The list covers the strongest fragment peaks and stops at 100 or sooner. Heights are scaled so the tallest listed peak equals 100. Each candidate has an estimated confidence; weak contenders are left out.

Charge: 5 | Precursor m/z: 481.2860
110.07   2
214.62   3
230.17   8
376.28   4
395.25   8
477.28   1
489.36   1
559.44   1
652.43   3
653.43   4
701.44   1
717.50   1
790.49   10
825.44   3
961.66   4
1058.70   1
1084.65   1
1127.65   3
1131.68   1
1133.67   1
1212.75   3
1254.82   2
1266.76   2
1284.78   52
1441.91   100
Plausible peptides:
1. HNSEK(tmt)PPEPVK(tmt)PEVK(tmt) [fairly confident, 90%]
Modified residues: a TMT 6/10/11-plex tag on K5, a TMT 6/10/11-plex tag on K11 and a TMT 6/10/11-plex tag on K15; Formula: C100[13C]12H183N24[15N]3O30; Theoretical neutral mass: 2401.3938 Da; Explained intensity: 10%; Bonds covered: 5 of 14; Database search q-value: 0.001; Protein: Cysteine and histidine-rich domain-containing protein 1 (CHORDC1, Q9UHD1); Protein positions: 64-78; Species: Homo sapiens
Identified fragments:
376.28: y1 +K(tmt)
701.44: y4 +PEV
1058.70: y5 +K(tmt)
1254.82: y7 +PV
825.44: b5
110.07: Imm-H
230.17: intact tag

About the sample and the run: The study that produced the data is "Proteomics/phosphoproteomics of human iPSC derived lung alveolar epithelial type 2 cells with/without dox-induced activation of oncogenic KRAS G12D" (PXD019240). The sample was obtained from Homo sapiens. Experimental condition: strain: iPSC line with NKX2-1 GFP and SFTPC tdTomato reporters; material: iPSC-derived alveolar epithelial type 2 cells; genotype: doxycycline-inducible KRAS G12D in AAVS1; extract: whole proteome; tmt mix: doxycycline vs vehicle. The sample was digested using trypsin. Measured on Q Exactive HF-X. Processing: isotope clusters collapsed and converted to charge 1; other peaks left as measured.